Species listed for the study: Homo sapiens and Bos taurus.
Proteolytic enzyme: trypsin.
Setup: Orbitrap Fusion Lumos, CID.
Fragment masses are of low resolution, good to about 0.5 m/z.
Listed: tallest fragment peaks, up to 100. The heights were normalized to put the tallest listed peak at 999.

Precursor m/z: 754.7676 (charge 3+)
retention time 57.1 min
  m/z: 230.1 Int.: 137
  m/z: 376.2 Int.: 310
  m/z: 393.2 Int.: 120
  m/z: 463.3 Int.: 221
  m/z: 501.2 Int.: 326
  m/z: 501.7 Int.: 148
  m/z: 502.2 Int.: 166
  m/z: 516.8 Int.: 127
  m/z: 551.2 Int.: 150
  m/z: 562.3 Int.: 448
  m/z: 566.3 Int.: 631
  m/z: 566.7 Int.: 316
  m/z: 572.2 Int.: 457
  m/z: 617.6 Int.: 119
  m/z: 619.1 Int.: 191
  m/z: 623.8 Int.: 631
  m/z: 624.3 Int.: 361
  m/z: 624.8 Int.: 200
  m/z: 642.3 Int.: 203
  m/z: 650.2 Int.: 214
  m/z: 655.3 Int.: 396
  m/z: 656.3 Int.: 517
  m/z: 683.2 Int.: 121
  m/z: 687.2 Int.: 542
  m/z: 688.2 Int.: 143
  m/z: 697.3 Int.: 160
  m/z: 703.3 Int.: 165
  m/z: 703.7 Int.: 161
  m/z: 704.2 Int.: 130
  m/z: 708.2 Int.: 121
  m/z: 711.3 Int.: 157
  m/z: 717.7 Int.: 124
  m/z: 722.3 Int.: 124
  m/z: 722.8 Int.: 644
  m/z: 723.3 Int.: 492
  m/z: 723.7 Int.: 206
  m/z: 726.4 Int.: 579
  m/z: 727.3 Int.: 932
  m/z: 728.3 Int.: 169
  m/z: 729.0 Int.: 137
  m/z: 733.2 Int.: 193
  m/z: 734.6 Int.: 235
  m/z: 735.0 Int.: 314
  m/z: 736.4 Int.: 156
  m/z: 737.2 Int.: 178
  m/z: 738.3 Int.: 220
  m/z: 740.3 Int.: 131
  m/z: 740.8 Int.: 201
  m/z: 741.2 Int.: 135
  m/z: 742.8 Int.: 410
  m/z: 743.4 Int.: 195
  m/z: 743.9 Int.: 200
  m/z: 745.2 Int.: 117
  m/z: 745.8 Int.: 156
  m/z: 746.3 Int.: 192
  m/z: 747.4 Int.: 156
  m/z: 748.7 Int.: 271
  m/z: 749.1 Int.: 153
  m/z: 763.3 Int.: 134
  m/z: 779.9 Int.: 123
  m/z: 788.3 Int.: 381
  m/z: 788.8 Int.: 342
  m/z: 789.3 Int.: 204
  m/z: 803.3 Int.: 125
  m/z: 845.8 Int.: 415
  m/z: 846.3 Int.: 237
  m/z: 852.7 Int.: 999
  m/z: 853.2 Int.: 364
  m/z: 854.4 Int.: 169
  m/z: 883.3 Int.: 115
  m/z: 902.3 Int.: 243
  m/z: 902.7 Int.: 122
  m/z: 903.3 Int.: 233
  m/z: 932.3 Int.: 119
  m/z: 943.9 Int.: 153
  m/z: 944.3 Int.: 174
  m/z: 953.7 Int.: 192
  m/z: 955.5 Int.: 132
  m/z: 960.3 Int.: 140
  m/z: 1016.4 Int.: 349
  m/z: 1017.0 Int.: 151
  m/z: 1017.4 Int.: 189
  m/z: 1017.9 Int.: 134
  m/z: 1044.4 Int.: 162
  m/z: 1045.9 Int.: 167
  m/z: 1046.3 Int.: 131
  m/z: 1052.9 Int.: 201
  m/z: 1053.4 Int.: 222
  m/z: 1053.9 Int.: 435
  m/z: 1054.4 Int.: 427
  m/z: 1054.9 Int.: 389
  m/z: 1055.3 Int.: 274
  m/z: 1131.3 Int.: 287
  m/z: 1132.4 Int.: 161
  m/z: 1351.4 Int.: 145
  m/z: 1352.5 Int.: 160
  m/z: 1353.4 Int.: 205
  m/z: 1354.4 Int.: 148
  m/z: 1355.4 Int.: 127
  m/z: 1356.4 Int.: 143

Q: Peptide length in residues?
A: Number of residues: 13.

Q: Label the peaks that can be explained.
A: [(376.2, "y1"), (566.3, "b8++"), (572.2, "b3"), (623.8, "y6++"), (687.2, "b4"), (688.2, "b4 isotope"), (738.3, "y8++"), (748.7, "p-H2O+++"), (788.8, "y9++"), (845.8, "y10++"), (883.3, "b6-H2O"), (943.9, "b12++"), (1016.4, "b7")]

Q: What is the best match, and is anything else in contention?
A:
1. (tmt)-NLDDTIDDEK(tmt)LRK(tmt) (prob. 99%)

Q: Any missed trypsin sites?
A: Missed sites: 2, after K10 and R12.